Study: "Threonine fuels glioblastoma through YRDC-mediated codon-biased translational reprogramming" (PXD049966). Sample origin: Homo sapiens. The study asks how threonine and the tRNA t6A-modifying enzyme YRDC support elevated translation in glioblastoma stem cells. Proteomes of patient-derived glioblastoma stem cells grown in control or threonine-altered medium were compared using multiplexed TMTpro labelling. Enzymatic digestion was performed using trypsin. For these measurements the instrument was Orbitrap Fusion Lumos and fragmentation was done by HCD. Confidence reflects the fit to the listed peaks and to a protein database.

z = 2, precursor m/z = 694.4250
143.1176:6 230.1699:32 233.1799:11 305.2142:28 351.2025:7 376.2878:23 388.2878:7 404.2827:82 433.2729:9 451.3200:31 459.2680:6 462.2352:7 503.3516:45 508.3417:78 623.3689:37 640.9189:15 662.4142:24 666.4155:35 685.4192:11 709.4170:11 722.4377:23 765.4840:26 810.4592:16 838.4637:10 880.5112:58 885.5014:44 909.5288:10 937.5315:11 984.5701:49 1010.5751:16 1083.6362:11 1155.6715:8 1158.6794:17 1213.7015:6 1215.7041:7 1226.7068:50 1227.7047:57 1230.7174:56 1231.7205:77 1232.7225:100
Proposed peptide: [+304.2071]-VVYVDGK[+304.2071]
Assignment confidence: almost certain, 99%
Precursor mass error: -1.0 ppm | Source protein: Fas apoptotic inhibitory molecule 1 (FAIM, Q9NVQ4) | Protein positions: 31-37 | Organism: Homo sapiens
Peaks accounted for:
143.1176 6 n/a
230.1699 32 n/a
233.1799 11 n/a
305.2142 28 cleaved tag
351.2025 7 n/a
376.2878 23 a1
388.2878 7 n/a
404.2827 82 b1
433.2729 9 n/a
451.3200 31 y1
459.2680 6 n/a
462.2352 7 n/a
503.3516 45 b2
508.3417 78 y2
623.3689 37 y3
640.9189 15 n/a
662.4142 24 n/a
666.4155 35 b3
685.4192 11 precursor-H2O^2
709.4170 11 n/a
722.4377 23 y4
765.4840 26 b4
810.4592 16 n/a
838.4637 10 n/a
880.5112 58 b5
885.5014 44 y5
909.5288 10 n/a
937.5315 11 b6
984.5701 49 y6
1010.5751 16 n/a
1083.6362 11 n/a
1155.6715 8 n/a
1158.6794 17 n/a
1213.7015 6 n/a
1215.7041 7 n/a
1226.7068 50 n/a
1227.7047 57 n/a
1230.7174 56 n/a
1231.7205 77 n/a
1232.7225 100 n/a